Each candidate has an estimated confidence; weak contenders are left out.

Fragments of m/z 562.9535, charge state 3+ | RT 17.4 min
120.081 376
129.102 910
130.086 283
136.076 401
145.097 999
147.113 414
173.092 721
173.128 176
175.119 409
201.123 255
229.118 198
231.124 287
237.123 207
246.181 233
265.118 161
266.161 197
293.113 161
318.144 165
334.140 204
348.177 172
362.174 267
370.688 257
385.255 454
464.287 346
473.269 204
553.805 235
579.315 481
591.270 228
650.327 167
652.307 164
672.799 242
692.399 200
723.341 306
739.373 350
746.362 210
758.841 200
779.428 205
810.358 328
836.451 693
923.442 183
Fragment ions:
147.113: y1
246.181: y2
464.287: y4
579.315: y5
692.399: y6
779.428: y7
836.451: y8
266.161: b2
652.307: b5
723.341: b6
362.174: b6++
129.102: y1-H2O
130.086: y1-NH3
318.144: b5-NH3++
334.140: internal DAF
120.081: imm F
Putative peptide: KHQEEAQGSIDAFVK (99%)
Mods: none | Elemental formula: C73H115N21O25 | Calculated monoisotopic mass: 1685.8373 Da | Protein match: Transcription termination/antitermination protein NusA (nusA, B6ENE1) | Protein's organism: Aliivibrio salmonicida | Order not fixed by the main ion series: K1-H2, Q3-E5, A12-F13

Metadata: Sample source (organism): Aliivibrio salmonicida LFI1238. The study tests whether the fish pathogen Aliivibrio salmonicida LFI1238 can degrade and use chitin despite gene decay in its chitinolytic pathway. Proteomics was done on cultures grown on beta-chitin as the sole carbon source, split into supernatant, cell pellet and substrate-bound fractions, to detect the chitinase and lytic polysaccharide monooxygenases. The sample: strain: LFI1238; medium: minimal medium with 1% beta-chitin as sole carbon source; time: mid-exponential phase. The digesting enzyme was trypsin. Acquisition: HCD on Q Exactive.